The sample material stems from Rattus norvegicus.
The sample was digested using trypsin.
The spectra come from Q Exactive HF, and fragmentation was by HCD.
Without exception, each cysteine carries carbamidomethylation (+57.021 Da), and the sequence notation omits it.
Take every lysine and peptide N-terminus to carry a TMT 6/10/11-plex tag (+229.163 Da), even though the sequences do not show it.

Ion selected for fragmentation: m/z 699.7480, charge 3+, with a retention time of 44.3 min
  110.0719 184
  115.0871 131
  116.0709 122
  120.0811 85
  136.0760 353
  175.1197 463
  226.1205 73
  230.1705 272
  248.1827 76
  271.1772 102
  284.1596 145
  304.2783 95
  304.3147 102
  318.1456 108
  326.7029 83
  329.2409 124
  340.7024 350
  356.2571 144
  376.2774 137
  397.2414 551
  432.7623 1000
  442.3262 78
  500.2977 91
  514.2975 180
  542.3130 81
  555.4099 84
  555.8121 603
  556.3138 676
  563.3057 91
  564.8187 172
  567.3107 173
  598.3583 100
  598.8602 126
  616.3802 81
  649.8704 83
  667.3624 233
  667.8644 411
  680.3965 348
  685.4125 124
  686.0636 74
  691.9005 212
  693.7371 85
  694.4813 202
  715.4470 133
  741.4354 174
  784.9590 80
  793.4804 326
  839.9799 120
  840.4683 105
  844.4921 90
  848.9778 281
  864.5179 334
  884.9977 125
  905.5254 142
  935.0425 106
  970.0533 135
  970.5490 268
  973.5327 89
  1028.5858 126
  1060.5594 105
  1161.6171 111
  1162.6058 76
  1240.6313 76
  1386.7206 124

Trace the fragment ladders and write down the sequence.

With a charge of 3+, the precursor at m/z 699.7480 amounts to 2096.222 Da as a neutral molecule.

y ladder, starting at 19.018 for water plus a proton, read from the C-terminus:
y1 175.1197: +156.1019 = R
y(n) 616.3802: +441.2605 = an unresolved gap
y(n) 715.4470: +99.0668 = V
y(n) 844.4921: +129.0451 = E
y(n) 973.5327: +129.0406 = E
y(n) 1060.5594: +87.0267 = S
y(n) 1161.6171: +101.0577 = T
y(n) 1386.7206: +225.1035 = a gap that fits P + Q (order open)
From: last y ion; to: whole peptide (MH+); difference: 710.51 = an unresolved gap

Take a proton (1.007) as the start and read the b series from the N-terminus:
b1 329.2409: +328.2336 = V with the terminal +229.16
b2 442.3262: +113.0853 = L/I
b3 555.4099: +113.0837 = L/I

Given the precursor mass, the b ion at 555.4099 and the y ion at 1386.7206 break bonds that are 156.11 apart: R

Together the steps give VLLR[225.1035]TSEEV[441.2605]R, with each open stretch written as its mass. Read L as L or I.

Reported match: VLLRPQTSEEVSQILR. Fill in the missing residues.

PQ weighs 225.111, for the gap of 225.1035.
SQIL weighs 441.259, for the gap of 441.2605.
The whole peptide comes to 2096.216 Da, against 2096.222 measured.

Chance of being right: 99%
Peak labels: y1 175.1197, b13++ 848.9778, intact tag 230.1705, b10++ 691.9005, b4-NH3 694.4813, b11++ 741.4354, b4++ 356.2571, b14++ 905.5254, y6 715.4470, y15++ 884.9977, b1 329.2409, y12 1386.7206, b13-H2O++ 839.9799, y10 1161.6171, b13-NH3++ 840.4683, y9 1060.5594, y2-NH3 271.1772, y5-H2O 598.3583, y7 844.4921, y8 973.5327, p-H2O+++ 693.7371, b3 555.4099, y5 616.3802, b12++ 784.9590, b2 442.3262